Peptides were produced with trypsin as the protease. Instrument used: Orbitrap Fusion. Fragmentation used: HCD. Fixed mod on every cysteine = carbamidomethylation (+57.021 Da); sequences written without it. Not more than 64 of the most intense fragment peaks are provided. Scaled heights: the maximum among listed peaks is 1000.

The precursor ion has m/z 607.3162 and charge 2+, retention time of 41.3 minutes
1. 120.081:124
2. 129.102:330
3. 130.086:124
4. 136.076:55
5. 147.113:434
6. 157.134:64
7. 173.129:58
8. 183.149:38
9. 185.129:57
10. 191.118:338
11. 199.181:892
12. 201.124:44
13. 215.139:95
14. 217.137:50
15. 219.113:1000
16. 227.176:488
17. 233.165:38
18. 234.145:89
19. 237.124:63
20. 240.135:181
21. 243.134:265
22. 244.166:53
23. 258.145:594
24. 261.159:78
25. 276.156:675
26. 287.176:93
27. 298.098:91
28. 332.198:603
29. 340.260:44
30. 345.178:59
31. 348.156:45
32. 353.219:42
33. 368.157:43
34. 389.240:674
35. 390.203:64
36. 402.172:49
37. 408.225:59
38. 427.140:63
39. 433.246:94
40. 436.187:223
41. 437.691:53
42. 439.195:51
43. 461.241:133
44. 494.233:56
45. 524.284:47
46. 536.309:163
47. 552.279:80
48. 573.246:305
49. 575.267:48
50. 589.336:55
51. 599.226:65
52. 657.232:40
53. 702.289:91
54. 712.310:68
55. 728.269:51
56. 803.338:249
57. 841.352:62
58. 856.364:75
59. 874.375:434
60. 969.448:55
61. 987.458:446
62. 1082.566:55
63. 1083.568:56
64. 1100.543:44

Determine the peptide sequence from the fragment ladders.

Neutral mass 1212.618 Da (precursor m/z 607.3162, 2+).

y series (read from the C-terminus; start 19.018, water plus a proton):
y1 147.113: +128.095 = K
y2 276.156: +129.043 = E
y3 436.187: +160.031 = C(+57.02)
y4 573.246: +137.059 = H
y5 702.289: +129.043 = E
y6 803.338: +101.049 = T
y7 874.375: +71.037 = A
y8 987.458: +113.083 = L/I
y9 1100.543: +113.085 = L/I
From the end of the y ladder to the whole peptide (MH+): 113.08 = L/I

Take a proton (1.007) as the start and read the b series from the N-terminus:
b2 227.176: +226.169 = possibly L/I + L/I
b3 340.260: +113.084 = L/I

matched_peptide = IIIATEHCEK; calculated_mass = 1212.617 Da. The mass differences alone cannot distinguish L from I.

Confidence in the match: 99%
Fragment matches: 147.11 y1 +K | 276.16 y2 +E | 436.19 y3 +C | 573.25 y4 +H | 702.29 y5 +E | 803.34 y6 +T | 402.17 y6++ | 874.38 y7 +A | 437.69 y7++ | 987.46 y8 +I | 494.23 y8++ | 1100.54 y9 +I | 227.18 b2 +II | 340.26 b3 +I | 129.10 y1-H2O | 130.09 y1-NH3 | 258.15 y2-H2O | 856.36 y7-H2O | 969.45 y8-H2O | 199.18 a2 | 157.13 internal IA-CO | 185.13 internal IA | 298.10 internal HC | 368.16 internal TEH | 427.14 internal EHC | 439.20 internal ATEH